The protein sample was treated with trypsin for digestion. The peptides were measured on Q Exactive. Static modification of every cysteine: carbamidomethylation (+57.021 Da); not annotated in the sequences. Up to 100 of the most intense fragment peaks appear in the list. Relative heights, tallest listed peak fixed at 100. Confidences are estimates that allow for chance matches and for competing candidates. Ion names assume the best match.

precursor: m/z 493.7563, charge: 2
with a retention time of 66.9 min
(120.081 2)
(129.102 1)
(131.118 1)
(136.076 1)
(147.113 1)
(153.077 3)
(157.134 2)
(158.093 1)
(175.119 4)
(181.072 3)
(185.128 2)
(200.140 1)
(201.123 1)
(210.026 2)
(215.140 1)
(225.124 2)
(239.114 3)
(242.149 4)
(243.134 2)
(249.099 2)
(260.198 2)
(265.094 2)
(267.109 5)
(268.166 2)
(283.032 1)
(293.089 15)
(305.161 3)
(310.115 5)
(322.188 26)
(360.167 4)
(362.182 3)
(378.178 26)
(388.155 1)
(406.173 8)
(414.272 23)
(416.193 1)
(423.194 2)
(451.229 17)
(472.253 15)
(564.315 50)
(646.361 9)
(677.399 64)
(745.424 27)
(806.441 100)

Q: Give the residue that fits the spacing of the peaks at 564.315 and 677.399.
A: A difference of 113.084 is observed; it matches leucine or isoleucine (L/I), residue mass 113.084.

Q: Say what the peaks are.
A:
- y1, 175.119
- y2, 322.188
- y3, 451.229
- y4, 564.315
- y5, 677.399
- y6, 806.441
- b1, 181.072
- b2, 310.115
- y1-17, 158.093
- y2-17, 305.161
- a1, 153.077
- int. EL-28, 215.140
- int. EL-18, 225.124
- int. EL, 243.134
- imm(F), 120.081

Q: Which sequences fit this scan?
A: (+43.01)-HELIEFR
Assignment confidence: probable, 90%

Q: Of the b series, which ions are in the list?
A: b1 and b2.